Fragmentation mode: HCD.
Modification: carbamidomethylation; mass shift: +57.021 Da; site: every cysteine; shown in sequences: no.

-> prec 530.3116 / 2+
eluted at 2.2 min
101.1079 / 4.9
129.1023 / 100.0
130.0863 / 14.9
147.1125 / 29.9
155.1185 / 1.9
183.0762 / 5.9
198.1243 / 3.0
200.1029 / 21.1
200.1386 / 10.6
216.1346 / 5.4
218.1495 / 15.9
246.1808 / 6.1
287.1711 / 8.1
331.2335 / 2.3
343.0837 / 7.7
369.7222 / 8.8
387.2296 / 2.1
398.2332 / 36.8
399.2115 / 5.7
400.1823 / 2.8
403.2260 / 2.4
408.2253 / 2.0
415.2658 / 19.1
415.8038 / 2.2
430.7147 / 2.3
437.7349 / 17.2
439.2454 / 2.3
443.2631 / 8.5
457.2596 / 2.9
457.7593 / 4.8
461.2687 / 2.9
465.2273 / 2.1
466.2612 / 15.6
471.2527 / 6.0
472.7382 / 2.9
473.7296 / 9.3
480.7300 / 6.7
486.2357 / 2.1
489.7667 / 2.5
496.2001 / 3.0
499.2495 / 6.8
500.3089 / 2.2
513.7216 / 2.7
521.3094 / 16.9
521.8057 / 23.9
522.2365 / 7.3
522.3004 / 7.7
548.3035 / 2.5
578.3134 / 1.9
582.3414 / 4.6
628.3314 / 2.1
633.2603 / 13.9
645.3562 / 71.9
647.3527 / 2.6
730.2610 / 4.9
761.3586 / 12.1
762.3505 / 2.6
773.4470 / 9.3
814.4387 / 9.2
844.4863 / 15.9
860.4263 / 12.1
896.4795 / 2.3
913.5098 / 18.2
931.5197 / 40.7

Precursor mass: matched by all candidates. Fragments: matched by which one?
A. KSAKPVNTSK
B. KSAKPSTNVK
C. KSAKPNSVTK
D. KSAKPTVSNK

KSAKPSTNVK, choice B.

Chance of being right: 99%
Peak identities: 129.1023 is y1-H2O+, 645.3562 is y6+, 931.5197 is y9+, 147.1125 is y1+, 415.2658 is b4+, 913.5098 is b9+, 521.3094 is p-H2O++, 844.4863 is y8+, 466.2612 is y9++, 130.0863 is y1-NH3+, 200.1386 is int(AK), 773.4470 is y7+, 814.4387 is b8+, 443.2631 is y4-H2O+, 287.1711 is b3+, 499.2495 is int(PSTNV), 246.1808 is y2+, 399.2115 is b8-NH3++, 216.1346 is b2+, 101.1079 is a1+, 198.1243 is b2-H2O+, 457.2596 is b9++, 461.2687 is y4+, 400.1823 is int(PSTN), 548.3035 is y5+, 896.4795 is b9-NH3+, 628.3314 is y6-NH3+, 387.2296 is y7++